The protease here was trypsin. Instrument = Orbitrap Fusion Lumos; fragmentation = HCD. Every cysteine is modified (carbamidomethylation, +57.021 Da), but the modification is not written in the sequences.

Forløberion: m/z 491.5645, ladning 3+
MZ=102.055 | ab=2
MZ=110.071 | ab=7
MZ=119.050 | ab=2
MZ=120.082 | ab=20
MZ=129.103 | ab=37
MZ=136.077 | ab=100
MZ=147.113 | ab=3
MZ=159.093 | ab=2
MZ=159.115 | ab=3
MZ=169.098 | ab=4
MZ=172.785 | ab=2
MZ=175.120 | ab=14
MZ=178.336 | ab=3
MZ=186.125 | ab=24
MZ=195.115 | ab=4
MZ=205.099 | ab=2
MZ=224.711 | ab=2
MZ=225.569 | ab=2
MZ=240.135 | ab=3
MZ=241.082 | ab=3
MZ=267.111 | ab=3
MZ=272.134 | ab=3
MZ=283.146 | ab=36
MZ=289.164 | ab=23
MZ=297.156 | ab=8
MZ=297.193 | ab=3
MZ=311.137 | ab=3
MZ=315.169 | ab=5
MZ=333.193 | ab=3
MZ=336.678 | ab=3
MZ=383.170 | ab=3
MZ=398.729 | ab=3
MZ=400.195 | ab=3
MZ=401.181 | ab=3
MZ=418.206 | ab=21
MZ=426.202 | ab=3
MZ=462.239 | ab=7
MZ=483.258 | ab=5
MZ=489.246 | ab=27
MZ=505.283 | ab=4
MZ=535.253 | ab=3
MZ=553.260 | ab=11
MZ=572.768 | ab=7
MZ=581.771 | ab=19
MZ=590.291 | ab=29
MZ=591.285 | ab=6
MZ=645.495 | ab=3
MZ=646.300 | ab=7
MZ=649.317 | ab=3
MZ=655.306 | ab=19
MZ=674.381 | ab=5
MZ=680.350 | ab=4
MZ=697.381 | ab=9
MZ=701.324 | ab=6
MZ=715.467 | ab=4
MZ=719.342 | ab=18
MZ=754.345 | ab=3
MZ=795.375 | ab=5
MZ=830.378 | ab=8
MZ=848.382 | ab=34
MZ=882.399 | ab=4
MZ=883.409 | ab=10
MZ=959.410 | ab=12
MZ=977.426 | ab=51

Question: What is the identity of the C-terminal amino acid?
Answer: R, that is, arginine.

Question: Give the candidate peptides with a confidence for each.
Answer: YFGKEEETAENR (confidence 99%)

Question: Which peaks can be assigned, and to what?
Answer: 136.077 = Y immonium, 977.426 = y8, 283.146 = a2, 848.382 = y7, 590.291 = y5, 489.246 = y4, 186.125 = int. GK, 289.164 = y2, 418.206 = y3, 120.082 = F immonium, 581.771 = y10²⁺, 655.306 = y11²⁺, 719.342 = y6, 175.120 = y1, 959.410 = y8-H2O, 553.260 = y9²⁺, 297.156 = int. GKE-H2O, 830.378 = y7-H2O, 646.300 = y11-H2O²⁺, 572.768 = y10-H2O²⁺, 462.239 = int. FGKE, 701.324 = y6-H2O, 315.169 = int. GKE, 272.134 = y2-NH3, 754.345 = b6, 311.137 = b2, 400.195 = y3-H2O, 333.193 = int. FGK, 401.181 = y3-NH3, 205.099 = int. FG, 102.055 = E immonium

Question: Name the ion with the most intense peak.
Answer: Identity of m/z 136.077: Y immonium - the immonium ion of tyrosine.

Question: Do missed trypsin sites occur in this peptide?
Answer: 1, after K4.